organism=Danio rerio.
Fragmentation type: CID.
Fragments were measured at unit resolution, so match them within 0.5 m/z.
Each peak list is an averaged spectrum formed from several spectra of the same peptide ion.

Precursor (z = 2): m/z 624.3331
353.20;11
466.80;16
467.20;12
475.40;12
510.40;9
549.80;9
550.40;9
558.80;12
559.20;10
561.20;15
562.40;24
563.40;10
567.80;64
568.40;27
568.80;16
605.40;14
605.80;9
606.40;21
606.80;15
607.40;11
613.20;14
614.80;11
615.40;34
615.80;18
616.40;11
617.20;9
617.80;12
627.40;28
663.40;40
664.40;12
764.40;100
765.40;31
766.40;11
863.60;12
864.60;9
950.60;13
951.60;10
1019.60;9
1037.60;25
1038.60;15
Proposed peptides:
  IPSSVTTSSNVR (0.99)
Monoisotopic mass: 1246.6517 Da; Bonds covered: 8 of 11; Stretches of unproven order: S9-R12
Ions assigned: 475.40 -> y4; 562.40 -> y5; 563.40 -> y5 iso1; 567.80 -> y11^2; 615.40 -> parent-H2O^2; 663.40 -> y6; 664.40 -> y6 iso1; 764.40 -> y7; 765.40 -> y7 iso1; 863.60 -> y8; 864.60 -> y8 iso1; 950.60 -> y9; 951.60 -> y9 iso1; 1019.60 -> y10-H2O; 1037.60 -> y10; 1038.60 -> y10 iso1